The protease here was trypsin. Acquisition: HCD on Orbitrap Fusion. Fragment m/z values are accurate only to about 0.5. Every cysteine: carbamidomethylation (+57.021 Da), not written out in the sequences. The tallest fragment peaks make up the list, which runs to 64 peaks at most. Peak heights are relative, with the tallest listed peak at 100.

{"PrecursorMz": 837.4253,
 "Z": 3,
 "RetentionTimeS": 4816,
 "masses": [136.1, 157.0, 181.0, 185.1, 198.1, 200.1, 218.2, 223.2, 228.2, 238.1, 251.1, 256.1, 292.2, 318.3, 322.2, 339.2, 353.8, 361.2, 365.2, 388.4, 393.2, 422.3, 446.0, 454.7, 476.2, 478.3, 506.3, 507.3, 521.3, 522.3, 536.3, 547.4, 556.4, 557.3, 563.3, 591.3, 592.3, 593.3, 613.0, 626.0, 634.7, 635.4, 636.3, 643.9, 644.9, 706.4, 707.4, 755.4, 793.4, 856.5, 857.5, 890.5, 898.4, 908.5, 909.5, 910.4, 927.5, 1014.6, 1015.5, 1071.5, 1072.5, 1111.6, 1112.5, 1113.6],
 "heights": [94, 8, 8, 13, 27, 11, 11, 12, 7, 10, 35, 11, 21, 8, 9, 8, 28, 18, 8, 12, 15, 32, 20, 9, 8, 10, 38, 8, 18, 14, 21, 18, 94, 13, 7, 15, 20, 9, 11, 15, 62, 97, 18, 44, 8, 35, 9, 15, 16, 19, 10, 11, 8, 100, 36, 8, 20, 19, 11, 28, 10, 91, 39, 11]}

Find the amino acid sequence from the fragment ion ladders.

The precursor ion (m/z 837.4253, charge 3+) has a neutral mass of 2509.254 Da.

The y ladder begins at 19.018 (water plus a proton) and is read from the C-terminus:
y2 218.2: +199.2 = possibly A + K/Q (order not shown)
y3 365.2: +147.0 = F
y4 422.3: +57.1 = G
y5 521.3: +99.0 = V
y6 592.3: +71.0 = A
y7 755.4: +163.1 = Y
y8 856.5: +101.1 = T
y9 927.5: +71.0 = A
y10 1014.6: +87.1 = S
y11 1111.6: +97.0 = P
Intact peptide (MH+) less the final y ion: 1398.7 = a gap of unknown composition

b series read N-terminus first; origin at a proton (1.007):
b2 251.1: +250.1 = possibly H + L/I, or S + Y (order not shown)
b3 322.2: +71.1 = A
b4 393.2: +71.0 = A
b5 506.3: +113.1 = L/I
b6 635.4: +129.1 = E
b7 706.4: +71.0 = A
b8 793.4: +87.0 = S
b9 908.5: +115.1 = D
b10 1071.5: +163.0 = Y

The complement of y 1111.6 lies 328.2 from b 1071.5: a gap of unknown composition

Combined: {250.1}AALEASDY{328.2}PSATYAVGF{199.2}. These steps give only the mass of each gap. Each L may be isoleucine.

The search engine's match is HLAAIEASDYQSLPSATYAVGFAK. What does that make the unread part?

The gap of 250.1 is HL, calculated 250.143.
The gap of 328.2 is QSL, calculated 328.175.
The gap of 199.2 is AK, calculated 199.132.
Total: 2509.249 Da calculated, 2509.254 Da from the precursor.

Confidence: 0.99
Fragment matches:
ion	m/z
Imm-Y	136.1
y2-18	200.1
y2	218.2
a2	223.2
b2	251.1
b6^2	318.3
b3	322.2
b7^2	353.8
y3	365.2
b4	393.2
y4	422.3
b9^2	454.7
a5	478.3
b5	506.3
b5 isotope	507.3
y5	521.3
b10^2	536.3
y11^2	556.4
y6	592.3
y6 isotope	593.3
y12^2	613.0
b6	635.4
b6 isotope	636.3
b12^2	643.9
b7	706.4
b7 isotope	707.4
y7	755.4
b8	793.4
y8	856.5
y8 isotope	857.5
b9-18	890.5
b9	908.5
b9 isotope	909.5
y9	927.5
y10	1014.6
y10 isotope	1015.5
b10	1071.5
b10 isotope	1072.5
y11	1111.6
y11 isotope	1112.5